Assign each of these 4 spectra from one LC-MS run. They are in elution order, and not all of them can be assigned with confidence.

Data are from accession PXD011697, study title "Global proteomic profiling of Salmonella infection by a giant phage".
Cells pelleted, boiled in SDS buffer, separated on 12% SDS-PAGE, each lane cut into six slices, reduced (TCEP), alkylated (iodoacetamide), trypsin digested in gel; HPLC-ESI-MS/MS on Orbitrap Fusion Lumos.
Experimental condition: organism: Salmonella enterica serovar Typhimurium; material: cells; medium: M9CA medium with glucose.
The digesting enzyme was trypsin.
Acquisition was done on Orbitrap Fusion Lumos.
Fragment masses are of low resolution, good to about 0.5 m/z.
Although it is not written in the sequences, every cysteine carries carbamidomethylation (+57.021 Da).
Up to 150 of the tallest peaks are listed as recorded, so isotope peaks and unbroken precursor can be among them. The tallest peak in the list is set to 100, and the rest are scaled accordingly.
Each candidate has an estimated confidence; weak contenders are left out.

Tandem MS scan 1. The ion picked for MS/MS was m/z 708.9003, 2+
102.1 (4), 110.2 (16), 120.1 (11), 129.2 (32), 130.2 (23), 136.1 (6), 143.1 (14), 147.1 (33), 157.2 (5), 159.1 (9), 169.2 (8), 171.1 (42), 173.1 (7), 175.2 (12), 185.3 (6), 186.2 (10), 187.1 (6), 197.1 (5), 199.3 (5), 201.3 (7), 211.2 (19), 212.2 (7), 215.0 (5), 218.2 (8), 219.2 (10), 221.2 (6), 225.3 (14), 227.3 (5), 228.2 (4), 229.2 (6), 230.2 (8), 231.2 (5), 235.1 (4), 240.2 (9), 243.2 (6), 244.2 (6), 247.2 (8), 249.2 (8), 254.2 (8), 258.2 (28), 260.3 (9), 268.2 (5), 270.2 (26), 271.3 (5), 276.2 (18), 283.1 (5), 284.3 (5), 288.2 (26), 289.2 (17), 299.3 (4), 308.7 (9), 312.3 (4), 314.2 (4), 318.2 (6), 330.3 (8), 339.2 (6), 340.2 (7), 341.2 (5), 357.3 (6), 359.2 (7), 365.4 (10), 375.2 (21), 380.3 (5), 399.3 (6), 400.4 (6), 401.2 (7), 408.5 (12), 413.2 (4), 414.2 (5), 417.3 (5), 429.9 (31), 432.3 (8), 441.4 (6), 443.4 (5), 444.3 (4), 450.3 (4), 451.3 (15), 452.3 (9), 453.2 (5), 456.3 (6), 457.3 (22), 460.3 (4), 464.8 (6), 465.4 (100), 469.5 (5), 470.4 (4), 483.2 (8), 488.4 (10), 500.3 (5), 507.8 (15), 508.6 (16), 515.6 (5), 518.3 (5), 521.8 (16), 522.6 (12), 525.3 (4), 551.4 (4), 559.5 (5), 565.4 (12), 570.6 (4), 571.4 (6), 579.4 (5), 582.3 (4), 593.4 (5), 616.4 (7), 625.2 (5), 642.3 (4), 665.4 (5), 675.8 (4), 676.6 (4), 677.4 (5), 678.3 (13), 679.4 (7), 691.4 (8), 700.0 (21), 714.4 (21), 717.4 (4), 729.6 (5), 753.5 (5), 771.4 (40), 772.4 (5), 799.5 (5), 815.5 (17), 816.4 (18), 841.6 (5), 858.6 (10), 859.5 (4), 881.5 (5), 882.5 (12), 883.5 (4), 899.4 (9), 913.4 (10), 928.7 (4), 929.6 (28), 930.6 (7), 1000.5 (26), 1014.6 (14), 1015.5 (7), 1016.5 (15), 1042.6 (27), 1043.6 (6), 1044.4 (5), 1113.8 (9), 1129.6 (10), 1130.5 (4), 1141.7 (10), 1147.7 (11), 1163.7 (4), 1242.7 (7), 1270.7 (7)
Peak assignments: no ion series assigned
Candidates: no reliable match

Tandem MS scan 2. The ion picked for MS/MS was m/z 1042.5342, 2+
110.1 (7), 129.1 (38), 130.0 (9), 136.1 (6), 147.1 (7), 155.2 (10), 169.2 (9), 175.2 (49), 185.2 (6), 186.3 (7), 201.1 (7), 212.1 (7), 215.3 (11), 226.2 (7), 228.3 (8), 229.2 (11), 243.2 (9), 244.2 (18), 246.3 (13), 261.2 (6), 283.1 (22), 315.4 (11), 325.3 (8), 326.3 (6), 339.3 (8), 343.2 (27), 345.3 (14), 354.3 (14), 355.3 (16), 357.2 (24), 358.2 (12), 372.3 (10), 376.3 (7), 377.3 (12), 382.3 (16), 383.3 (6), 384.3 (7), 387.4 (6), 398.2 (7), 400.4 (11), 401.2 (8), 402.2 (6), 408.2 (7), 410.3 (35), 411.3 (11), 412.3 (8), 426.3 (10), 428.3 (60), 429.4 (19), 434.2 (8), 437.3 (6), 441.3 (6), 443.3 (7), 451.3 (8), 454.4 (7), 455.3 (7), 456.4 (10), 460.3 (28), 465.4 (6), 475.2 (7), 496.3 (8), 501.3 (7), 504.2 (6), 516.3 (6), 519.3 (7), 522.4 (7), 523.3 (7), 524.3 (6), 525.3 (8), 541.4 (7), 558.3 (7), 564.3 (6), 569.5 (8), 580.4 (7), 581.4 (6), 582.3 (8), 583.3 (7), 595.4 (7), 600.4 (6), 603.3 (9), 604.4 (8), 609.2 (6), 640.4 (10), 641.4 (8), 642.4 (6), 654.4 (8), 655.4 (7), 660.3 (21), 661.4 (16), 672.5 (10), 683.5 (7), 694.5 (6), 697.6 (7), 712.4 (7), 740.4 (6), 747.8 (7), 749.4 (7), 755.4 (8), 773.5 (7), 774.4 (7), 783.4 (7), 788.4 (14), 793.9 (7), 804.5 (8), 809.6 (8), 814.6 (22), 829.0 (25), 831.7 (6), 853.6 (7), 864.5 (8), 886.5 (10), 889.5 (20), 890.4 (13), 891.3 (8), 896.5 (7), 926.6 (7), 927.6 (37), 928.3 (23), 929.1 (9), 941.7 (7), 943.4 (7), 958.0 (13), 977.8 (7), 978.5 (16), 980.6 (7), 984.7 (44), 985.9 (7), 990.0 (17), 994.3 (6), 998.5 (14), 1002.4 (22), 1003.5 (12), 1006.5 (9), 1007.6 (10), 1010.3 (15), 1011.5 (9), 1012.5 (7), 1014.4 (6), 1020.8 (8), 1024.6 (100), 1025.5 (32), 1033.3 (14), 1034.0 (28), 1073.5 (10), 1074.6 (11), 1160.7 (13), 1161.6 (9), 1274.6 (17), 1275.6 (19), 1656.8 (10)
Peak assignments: 175.2 [y1 +R] | 246.3 [y2 +A] | 377.3 [y3 +M] | 603.3 [y5 +PE] | 660.3 [y6 +G] | 788.4 [y7 +Q] | 889.5 [y8 +T] | 1002.4 [y9 +L] | 1073.5 [y10 +A] | 1160.7 [y11 +S] | 1274.6 [y12 +N] | 229.2 [b2 +ID] | 357.2 [b3 +K] | 428.3 [b4 +A] | 525.3 [b5 +P] | 809.6 [b8 +ANV] | 339.3 [b3-H2O] | 410.3 [b4-H2O] | 201.1 [a2] | 400.4 [a4] | 429.4 [b4 isotope] | 890.4 [y8 isotope] | 1003.5 [y9 isotope] | 1161.6 [y11 isotope]
Candidates:
1. IDKAPANVNSALTQGPEMAR at M+1 (90%)
2. IDKAPANVN[Deamidated]SALTQGPEMAR (5%)

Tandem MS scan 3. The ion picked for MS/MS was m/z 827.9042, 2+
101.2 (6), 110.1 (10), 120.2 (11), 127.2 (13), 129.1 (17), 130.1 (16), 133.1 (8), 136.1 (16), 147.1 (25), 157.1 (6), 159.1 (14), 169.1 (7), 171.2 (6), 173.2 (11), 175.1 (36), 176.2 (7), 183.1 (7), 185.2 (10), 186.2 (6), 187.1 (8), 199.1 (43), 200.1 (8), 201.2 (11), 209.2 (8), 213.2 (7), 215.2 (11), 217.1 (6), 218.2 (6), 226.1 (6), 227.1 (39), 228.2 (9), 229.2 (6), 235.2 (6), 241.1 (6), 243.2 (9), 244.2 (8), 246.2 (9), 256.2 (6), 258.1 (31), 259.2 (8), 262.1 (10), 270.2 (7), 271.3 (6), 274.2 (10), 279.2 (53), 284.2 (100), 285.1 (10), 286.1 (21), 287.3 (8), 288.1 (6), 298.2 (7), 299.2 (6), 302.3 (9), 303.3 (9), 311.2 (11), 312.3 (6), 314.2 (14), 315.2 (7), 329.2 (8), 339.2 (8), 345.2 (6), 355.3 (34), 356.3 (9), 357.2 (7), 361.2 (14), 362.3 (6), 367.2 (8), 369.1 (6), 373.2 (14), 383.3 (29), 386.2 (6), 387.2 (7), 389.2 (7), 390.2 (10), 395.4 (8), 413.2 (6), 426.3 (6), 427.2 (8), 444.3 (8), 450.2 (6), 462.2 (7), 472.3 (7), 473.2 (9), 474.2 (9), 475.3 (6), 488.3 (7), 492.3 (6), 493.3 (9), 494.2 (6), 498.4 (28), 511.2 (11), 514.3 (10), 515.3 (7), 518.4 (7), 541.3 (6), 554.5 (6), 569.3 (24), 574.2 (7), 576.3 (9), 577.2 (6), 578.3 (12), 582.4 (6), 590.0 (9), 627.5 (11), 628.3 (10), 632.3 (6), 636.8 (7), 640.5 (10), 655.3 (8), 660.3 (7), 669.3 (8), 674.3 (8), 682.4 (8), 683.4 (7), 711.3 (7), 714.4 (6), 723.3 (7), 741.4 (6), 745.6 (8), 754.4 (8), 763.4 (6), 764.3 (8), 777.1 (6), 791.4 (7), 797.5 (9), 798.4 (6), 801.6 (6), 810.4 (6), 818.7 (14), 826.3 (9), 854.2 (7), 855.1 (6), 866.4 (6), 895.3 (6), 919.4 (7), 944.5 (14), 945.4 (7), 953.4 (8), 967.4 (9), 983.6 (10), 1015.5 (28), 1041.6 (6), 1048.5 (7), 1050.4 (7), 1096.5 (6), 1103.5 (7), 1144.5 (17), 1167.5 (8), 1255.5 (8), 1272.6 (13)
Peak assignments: 147.1 [y1 +K] | 262.1 [y2 +D] | 361.2 [y3 +V] | 498.4 [y4 +H] | 569.3 [y5 +A] | 682.4 [y6 +L] | 944.5 [y8 +DF] | 1015.5 [y9 +A] | 1144.5 [y10 +E] | 1272.6 [y11 +Q] | 227.1 [b2 +[Delta:H(2)C(2)]-EA] | 284.2 [b3 +G] | 383.3 [b4 +V] | 511.2 [b5 +Q] | 711.3 [b7 +EA] | 129.1 [y1-H2O] | 493.3 [b5-H2O] | 199.1 [a2] | 256.2 [a3] | 355.3 [a4] | 110.1 [Imm-H] | 120.2 [Imm-F] | 945.4 [y8 isotope]
Candidates:
1. [Delta:H(2)C(2)]-EAGVQEADFLAHVDK (85%)

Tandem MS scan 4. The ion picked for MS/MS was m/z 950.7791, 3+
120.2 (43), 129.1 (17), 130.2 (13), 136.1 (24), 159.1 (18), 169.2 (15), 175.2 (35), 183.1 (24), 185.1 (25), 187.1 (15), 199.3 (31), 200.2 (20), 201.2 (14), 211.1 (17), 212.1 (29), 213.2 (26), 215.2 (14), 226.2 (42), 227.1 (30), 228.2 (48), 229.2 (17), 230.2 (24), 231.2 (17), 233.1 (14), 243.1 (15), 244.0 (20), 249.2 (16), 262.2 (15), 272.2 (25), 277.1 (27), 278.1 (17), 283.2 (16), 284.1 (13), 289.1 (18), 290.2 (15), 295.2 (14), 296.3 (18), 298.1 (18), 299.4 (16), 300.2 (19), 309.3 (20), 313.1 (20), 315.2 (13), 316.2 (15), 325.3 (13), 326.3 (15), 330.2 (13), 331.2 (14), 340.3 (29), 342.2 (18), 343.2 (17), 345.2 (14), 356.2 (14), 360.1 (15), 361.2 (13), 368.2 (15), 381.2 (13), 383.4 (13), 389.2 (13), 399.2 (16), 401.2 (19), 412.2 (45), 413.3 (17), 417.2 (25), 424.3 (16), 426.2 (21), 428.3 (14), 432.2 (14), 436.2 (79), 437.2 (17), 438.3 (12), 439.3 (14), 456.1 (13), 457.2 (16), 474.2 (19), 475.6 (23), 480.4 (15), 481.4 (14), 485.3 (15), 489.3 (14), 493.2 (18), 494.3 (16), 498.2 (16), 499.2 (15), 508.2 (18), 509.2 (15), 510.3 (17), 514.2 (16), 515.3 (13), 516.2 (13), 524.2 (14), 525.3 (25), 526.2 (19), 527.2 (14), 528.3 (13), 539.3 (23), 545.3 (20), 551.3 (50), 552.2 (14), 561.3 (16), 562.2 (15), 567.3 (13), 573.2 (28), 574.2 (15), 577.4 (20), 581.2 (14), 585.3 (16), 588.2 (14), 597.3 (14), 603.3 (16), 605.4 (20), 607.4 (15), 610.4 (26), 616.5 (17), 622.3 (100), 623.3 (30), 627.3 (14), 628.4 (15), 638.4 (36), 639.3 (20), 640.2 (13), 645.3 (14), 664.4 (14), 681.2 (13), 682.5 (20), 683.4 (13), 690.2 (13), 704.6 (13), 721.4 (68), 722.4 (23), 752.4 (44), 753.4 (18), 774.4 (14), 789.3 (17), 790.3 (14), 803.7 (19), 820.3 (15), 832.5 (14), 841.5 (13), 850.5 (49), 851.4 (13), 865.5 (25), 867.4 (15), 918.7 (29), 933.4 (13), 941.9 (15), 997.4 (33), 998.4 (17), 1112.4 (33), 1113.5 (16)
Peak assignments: 175.2 [y1 +R] | 289.1 [y2 +N] | 436.2 [y3 +F] | 551.3 [y4 +D] | 622.3 [y5 +A] | 721.4 [y6 +V] | 850.5 [y7 +E] | 997.4 [y8 +F] | 1112.4 [y9 +D] | 228.2 [b2 +LN] | 325.3 [b3 +P] | 510.3 [b5 +QG] | 752.4 [b7 +EL] | 865.5 [b8 +I] | 272.2 [y2-NH3] | 211.1 [b2-NH3] | 493.2 [b5-NH3] | 120.2 [Imm-F] | 437.2 [y3 isotope] | 552.2 [y4 isotope] | 623.3 [y5 isotope] | 722.4 [y6 isotope] | 753.4 [b7 isotope] | 851.4 [y7 isotope] | 998.4 [y8 isotope] | 1113.5 [y9 isotope]
Candidates:
1. LNPQGELINDTLADDQDFEVADFNR at M+1 (99%)